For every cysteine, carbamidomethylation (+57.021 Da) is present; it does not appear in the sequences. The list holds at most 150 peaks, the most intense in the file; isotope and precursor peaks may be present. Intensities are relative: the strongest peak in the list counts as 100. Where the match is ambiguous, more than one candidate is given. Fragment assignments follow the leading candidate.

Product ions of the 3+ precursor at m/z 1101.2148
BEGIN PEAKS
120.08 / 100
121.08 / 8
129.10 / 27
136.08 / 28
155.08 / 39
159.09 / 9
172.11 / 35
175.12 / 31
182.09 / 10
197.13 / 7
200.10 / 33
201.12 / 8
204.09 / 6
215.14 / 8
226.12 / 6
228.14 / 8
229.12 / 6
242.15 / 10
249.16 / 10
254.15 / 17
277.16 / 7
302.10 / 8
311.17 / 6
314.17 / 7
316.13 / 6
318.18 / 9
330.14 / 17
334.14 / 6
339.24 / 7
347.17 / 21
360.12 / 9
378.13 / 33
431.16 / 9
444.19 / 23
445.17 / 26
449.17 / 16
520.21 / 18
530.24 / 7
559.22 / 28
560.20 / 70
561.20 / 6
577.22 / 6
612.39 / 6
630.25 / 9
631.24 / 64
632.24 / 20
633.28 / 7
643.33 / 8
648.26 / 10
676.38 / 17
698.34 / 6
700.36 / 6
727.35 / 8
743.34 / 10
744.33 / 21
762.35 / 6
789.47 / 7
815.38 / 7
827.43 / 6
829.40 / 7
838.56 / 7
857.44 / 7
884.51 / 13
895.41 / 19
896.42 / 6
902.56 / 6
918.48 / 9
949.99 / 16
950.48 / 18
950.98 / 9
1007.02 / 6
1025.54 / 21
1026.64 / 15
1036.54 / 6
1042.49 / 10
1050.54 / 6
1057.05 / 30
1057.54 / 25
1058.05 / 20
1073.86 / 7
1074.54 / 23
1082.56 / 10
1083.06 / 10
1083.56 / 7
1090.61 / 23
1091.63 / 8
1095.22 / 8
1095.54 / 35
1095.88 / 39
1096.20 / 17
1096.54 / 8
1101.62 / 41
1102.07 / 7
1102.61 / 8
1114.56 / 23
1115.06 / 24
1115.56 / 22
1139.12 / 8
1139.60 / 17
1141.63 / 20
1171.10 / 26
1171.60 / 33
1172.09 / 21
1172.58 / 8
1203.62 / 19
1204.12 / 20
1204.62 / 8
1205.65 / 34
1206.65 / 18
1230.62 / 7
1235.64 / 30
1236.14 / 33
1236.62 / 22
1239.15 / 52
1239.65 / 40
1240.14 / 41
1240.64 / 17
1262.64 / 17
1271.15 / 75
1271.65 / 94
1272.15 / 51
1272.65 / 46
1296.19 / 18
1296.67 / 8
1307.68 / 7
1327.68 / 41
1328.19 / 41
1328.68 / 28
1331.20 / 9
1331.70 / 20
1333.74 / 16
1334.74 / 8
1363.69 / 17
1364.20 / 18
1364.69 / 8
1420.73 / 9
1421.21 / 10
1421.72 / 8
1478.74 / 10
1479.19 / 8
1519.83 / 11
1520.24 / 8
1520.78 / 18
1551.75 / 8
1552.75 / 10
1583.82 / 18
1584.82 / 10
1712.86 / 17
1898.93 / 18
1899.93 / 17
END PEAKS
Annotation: 175.12 -> y1 +R, 676.38 -> y5, 789.47 -> y6 +I, 902.56 -> y7 +L, 1090.61 -> y9 +ST, 1205.65 -> y10 +D, 1333.74 -> y11 +K, 1583.82 -> y13 +SY, 1712.86 -> y14 +E, 1898.93 -> y16 +GE, 949.99 -> y16++, 1057.05 -> y18++ +TL, 1114.56 -> y19++ +D, 1171.10 -> y20++ +L, 1235.64 -> y21++ +E, 1271.15 -> y22++ +A, 1327.68 -> y23++ +I, 1420.73 -> y25++ +DA, 1551.75 -> y27++ +FD, 200.10 -> b2 +QA, 347.17 -> b3 +F, 577.22 -> b5 +DD, 648.26 -> b6 +A, 612.39 -> y5-CH4SO, 1082.56 -> y19-CH4SO++, 1203.62 -> y21-CH4SO++, 1262.64 -> y22-NH3++, 182.09 -> b2-H2O, 330.14 -> b3-NH3, 444.19 -> b4-H2O, 445.17 -> b4-NH3, 559.22 -> b5-H2O, 560.20 -> b5-NH3, 630.25 -> b6-H2O, 631.24 -> b6-NH3, 743.34 -> b7-H2O, 744.33 -> b7-NH3, 172.11 -> a2, 1095.22 -> precursor-H2O+++, 1095.54 -> precursor-NH3+++, 197.13 -> int. TL-H2O, 201.12 -> int. LD-CO, 215.14 -> int. TL, 229.12 -> int. LD, 242.15 -> int. QL, 302.10 -> int. DDA, 314.17 -> int. IAE, 334.14 -> int. AFD, 378.13 -> int. FDD, 449.17 -> int. AFDD, 120.08 -> immonium F, 136.08 -> immonium Y, 121.08 -> immonium F isotope, 561.20 -> b5-NH3 isotope, 632.24 -> b6-NH3 isotope, 1083.06 -> y19-CH4SO++ isotope, 1083.56 -> y19-CH4SO++ 2nd isotope, 1095.88 -> precursor-NH3+++ isotope, 1115.06 -> y19++ isotope, 1115.56 -> y19++ 2nd isotope, 1171.60 -> y20++ isotope, 1204.12 -> y21-CH4SO++ isotope, 1204.62 -> y21-CH4SO++ 2nd isotope, 1206.65 -> y10 isotope, 1236.14 -> y21++ isotope, 1271.65 -> y22++ isotope, 1272.15 -> y22++ 2nd isotope, 1272.65 -> y22++ 3rd isotope, 1328.19 -> y23++ isotope, 1334.74 -> y11 isotope, 1584.82 -> y13 isotope, 1899.93 -> y16 isotope
First choice: QAFDDAIAELDTLGEESYKDSTLIM[Oxidation]QLLR (near certain, 99%)
Calculated mass: 3300.6072 Da
Matched intensity: 62%
Bond coverage: 20 of 28
Residues whose order the peaks leave open: Q1-A2, T12-L13, G14-E15, S17-Y18, S21-T22, M25-L28

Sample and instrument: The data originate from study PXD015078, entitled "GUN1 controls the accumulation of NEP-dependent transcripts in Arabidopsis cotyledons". Species: Arabidopsis thaliana. Conditions of this sample: strain: Col-0; genotype: wild type; material: seedlings (cotyledons); treatment: none (no lincomycin); time: 6 days after sowing; extract: soluble protein fraction. The digestion used trypsin. Acquisition instrument: Q Exactive.